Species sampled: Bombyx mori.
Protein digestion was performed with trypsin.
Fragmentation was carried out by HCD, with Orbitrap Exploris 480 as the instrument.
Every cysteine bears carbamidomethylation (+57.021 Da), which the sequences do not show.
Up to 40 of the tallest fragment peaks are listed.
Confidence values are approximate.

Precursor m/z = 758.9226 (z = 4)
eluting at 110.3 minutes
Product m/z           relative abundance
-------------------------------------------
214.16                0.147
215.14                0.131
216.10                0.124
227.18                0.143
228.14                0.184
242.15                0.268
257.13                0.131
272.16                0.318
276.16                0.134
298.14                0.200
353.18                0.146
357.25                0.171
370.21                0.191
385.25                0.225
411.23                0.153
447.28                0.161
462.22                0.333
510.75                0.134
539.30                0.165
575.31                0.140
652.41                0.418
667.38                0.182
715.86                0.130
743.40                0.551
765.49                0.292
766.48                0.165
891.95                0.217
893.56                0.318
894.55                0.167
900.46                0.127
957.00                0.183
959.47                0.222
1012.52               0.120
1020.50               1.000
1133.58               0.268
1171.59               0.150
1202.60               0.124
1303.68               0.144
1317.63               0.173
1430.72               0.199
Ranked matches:
* LLKPAEIQVQIQQILDDKSEPAIGEEK (confident)
Modifications: none
Calculated mass: 3031.6441 Da
Error: +5.7 ppm
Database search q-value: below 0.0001
Protein match: carnitine O-palmitoyltransferase (101737109, A0A8R2AIX3)
Protein positions: 352-378
Residues whose order the peaks leave open: K3-E6, V9-Q10, Q12-I14, D17-K18, S19-E20, P21-A22, G24-E25, E26-K27
Assignments:
  214.16 internal IQ-CO
  227.18 b2
  228.14 internal QV
  242.15 internal IQ
  257.13 internal QQ
  276.16 y2
  298.14 internal PAE
  370.21 internal QIQ
  411.23 internal PAEI
  447.28 b8²⁺
  462.22 y4
  575.31 y5
  652.41 b6
  715.86 y13²⁺
  743.40 y7
  765.49 b7
  891.95 y16-NH3²⁺
  893.56 b8
  900.46 y16²⁺
  957.00 y17²⁺
  959.47 y9
  1012.52 y18-NH3²⁺
  1202.60 y11
  1317.63 y12
  1430.72 y13